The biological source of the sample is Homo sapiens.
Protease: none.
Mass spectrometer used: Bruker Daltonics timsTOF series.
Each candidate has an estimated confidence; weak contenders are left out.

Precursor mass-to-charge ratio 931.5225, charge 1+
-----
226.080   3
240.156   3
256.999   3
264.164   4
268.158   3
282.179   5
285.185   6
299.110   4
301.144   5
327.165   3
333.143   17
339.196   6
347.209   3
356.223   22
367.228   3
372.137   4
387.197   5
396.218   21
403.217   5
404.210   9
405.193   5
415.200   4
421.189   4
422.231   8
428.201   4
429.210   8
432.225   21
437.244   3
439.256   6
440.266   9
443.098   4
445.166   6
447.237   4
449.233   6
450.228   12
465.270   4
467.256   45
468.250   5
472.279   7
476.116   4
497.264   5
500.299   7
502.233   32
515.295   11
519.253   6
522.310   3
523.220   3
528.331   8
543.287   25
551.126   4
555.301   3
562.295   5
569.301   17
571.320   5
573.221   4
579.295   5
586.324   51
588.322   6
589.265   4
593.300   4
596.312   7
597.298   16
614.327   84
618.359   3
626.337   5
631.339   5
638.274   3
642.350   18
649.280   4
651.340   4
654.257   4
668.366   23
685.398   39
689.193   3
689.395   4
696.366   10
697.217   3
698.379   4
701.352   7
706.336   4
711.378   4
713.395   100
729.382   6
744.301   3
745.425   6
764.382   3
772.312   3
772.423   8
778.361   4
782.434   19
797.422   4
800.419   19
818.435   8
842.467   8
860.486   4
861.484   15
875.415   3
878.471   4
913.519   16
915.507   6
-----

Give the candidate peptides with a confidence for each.
APLGQFVSL (99%)

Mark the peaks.
y4 = 465.270 | y8 = 860.486 | b3 = 282.179 | b4 = 339.196 | b5 = 467.256 | b6 = 614.327 | b7 = 713.395 | b8 = 800.419 | y7-H2O = 745.425 | y8-H2O = 842.467 | b5-NH3 = 450.228 | b6-H2O = 596.312 | b6-NH3 = 597.298 | b7-NH3 = 696.366 | b8-H2O = 782.434 | a6 = 586.324 | a7 = 685.398 | a8 = 772.423 | precursor-H2O = 913.519 | internal PLGQ = 396.218 | internal GQFV = 432.225 | internal PLGQF = 543.287 | internal PLGQFV = 642.350

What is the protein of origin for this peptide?
RING finger protein 44 (RNF44, Q7L0R7), residues 198 to 206.